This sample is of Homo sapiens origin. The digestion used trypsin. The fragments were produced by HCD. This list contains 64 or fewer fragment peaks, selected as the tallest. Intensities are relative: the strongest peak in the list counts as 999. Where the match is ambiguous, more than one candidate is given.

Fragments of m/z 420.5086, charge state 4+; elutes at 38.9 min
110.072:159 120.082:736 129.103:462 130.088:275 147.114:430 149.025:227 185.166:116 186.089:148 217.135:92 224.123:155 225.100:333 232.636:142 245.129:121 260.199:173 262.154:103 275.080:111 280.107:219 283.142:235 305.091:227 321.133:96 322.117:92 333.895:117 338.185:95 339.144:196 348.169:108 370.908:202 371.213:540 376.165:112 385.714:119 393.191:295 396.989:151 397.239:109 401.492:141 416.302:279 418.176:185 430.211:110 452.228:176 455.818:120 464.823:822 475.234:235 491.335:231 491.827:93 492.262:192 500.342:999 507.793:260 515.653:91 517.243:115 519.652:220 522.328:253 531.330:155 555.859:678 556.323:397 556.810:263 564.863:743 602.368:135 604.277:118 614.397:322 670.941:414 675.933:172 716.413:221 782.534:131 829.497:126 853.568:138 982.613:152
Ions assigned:
  500.342 y9^2
  464.823 y8^2
  564.863 y10^2
  555.859 y10-H2O^2
  129.103 y1-H2O
  147.114 y1
  670.941 y12^2
  225.100 int. SH
  614.397 y11^2
  130.088 y1-NH3
  522.328 y14^3
  491.335 y9-H2O^2
  339.144 b3
  452.228 b4
  260.199 y2
  110.072 Imm-H
  455.818 y8-H2O^2
  333.895 y9^3
  321.133 b3-H2O
  338.185 int. SHI
  491.827 y9-NH3^2
  322.117 b3-NH3
Top hit: NSHIVEASIRAKLIK
Confidence: almost certain
PTMs: none; Calculated monoisotopic mass: 1677.9890 Da; Mass error: +9.7 ppm; Explained intensity: 47%; Cleavages seen: 8 of 14; Observed mass: 1678.005 Da